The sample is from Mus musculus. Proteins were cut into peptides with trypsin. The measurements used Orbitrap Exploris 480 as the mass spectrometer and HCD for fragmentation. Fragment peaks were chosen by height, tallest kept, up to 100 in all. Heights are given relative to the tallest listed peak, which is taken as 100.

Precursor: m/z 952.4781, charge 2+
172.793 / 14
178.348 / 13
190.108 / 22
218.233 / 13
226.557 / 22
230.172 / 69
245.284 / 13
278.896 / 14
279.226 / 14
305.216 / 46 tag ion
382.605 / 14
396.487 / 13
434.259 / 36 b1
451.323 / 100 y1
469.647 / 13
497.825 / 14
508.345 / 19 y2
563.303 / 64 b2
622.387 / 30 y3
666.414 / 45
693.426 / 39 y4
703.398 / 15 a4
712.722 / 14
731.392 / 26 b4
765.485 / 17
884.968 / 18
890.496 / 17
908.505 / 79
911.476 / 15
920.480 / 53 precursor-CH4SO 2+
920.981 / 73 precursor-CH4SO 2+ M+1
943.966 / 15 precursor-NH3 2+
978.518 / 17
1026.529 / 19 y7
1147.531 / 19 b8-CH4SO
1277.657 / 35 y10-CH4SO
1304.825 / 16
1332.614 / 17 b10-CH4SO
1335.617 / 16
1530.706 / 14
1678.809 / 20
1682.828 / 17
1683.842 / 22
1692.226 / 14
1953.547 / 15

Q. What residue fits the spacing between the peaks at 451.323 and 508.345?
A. A gap of 57.022 fits glycine (G), residue mass 57.021.

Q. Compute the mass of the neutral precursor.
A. 1902.942 Da, which is the difference m/z − 1.00728 multiplied by 2.

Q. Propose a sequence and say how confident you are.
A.
#1 [+304.2071]-EEPAM[+15.9949]SMDANGK[+304.2071]: 0.98

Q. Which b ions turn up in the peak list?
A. b1, b2 and b4.

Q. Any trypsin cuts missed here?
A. None.